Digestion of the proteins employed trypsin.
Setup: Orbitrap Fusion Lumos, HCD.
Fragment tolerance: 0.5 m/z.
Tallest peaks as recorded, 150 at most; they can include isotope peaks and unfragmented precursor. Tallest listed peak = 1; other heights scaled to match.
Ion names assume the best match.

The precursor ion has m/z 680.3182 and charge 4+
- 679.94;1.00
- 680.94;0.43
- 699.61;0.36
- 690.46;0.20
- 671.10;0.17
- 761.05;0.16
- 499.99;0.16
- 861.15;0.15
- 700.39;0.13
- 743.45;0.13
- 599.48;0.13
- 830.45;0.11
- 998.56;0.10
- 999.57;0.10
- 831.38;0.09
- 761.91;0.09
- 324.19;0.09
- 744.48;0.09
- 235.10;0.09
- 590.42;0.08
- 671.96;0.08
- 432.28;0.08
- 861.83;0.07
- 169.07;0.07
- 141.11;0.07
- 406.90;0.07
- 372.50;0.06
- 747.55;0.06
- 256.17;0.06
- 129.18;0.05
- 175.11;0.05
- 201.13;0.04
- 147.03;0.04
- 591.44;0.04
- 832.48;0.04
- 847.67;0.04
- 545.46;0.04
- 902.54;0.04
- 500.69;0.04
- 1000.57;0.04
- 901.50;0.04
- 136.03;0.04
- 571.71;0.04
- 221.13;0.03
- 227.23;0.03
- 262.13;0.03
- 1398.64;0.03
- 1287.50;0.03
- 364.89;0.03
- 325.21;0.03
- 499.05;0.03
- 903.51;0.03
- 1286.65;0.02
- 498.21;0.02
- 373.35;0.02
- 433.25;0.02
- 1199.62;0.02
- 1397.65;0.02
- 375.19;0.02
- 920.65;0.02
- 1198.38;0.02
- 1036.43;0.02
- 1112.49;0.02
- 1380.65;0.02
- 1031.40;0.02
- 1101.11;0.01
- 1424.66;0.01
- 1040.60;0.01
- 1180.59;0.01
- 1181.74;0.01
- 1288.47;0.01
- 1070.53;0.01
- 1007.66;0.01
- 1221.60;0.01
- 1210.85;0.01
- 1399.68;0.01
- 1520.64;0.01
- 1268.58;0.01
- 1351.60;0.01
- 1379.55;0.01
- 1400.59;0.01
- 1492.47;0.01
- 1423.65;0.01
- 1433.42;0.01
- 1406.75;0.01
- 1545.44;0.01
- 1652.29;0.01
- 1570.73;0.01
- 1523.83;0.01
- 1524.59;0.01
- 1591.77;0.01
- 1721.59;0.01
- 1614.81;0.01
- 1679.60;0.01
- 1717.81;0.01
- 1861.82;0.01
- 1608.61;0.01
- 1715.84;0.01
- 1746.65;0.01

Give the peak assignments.
147.03 y1, 262.13 y2, 375.19 y3, 432.28 y4, 545.46 y5, 743.45 y7, 372.50 y7^2+, 830.45 y8, 901.50 y9, 998.56 y10, 499.99 y10^2+, 201.13 b2, 1397.65 b13, 699.61 b13^2+, 499.05 b14^3+, 1591.77 b15, 861.15 b16^2+, 1286.65 b25^2+, 129.18 y1-18, 1221.60 b11-18, 1380.65 b13-17, 690.46 b13-18^2+ or y20^3+, 433.25 y4 M+1

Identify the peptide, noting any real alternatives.
* AEPHSEDDSRDASPPEPASPTIGLDK - 99%